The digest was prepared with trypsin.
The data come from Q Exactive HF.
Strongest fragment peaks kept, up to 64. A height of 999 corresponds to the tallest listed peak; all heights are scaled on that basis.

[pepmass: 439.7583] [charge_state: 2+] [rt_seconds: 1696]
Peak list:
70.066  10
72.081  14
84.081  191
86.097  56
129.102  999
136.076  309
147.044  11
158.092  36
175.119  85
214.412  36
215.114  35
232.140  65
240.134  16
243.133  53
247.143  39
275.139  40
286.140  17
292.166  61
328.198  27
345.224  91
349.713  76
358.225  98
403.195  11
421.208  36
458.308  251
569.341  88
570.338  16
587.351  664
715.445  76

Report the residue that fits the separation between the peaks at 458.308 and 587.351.
The residue mass of glutamate (E) is 129.043, which matches the gap of 129.043.

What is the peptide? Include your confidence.
YKELLGR (confident)

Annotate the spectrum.
y1: 175.119
y2: 232.140
y3: 345.224
y4: 458.308
y5: 587.351
y6: 715.445
y6(2+): 358.225
b2: 292.166
b3: 421.208
y1-NH3: 158.092
y2-NH3: 215.114
y3-NH3: 328.198
y5-H2O: 569.341
y6-NH3(2+): 349.713
b2-NH3: 275.139
b3-H2O: 403.195
internal EL: 243.133
imm. K-NH3: 84.081
imm. L/I: 86.097
imm. Y: 136.076

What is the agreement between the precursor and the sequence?
A theoretical m/z of 439.7584 puts the error at -0.1 ppm.